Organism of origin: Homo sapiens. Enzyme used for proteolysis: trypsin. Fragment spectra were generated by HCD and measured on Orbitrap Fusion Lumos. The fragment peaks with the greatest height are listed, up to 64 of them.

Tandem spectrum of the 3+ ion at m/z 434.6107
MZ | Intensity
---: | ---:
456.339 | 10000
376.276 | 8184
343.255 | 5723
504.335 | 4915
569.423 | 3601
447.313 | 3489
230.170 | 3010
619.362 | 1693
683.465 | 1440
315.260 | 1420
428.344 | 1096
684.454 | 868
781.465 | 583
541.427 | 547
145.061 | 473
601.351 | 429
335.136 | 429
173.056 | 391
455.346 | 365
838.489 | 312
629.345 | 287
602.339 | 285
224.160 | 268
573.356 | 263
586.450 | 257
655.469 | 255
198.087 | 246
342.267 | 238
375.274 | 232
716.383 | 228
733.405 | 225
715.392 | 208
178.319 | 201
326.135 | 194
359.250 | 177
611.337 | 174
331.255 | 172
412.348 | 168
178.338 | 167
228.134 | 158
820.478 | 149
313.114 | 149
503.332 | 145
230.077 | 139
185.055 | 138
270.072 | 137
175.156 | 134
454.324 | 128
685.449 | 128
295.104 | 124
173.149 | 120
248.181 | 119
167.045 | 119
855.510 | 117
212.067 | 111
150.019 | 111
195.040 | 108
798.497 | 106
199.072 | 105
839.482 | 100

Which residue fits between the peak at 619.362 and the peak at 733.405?
The spacing comes out at 114.043. That corresponds to asparagine (N), residue mass 114.043.

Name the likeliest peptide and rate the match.
[TMT6plex]-LLLNN[Deamidated]GAK[TMT6plex]
Certainty: 0.99

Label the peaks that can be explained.
int. N[Deamidated]G-28	145.061
int. N[Deamidated]G	173.056
y2(2+)	224.160
int. LN	228.134
int. NN[Deamidated]	230.077
intact tag	230.170
a1	315.260
b1	343.255
y1-17	359.250
y1	376.276
a2	428.344
y2	447.313
b2	456.339
y3	504.335
a3	541.427
b3	569.423
y4-18	601.351
y4-17	602.339
y4	619.362
a4	655.469
b4	683.465
y5-17	716.383
y5	733.405
b5-17	781.465
b5	798.497
b6-17	838.489
b6	855.510

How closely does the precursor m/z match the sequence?
Taking 434.6113 as the calculated m/z, the error equals -1.4 ppm.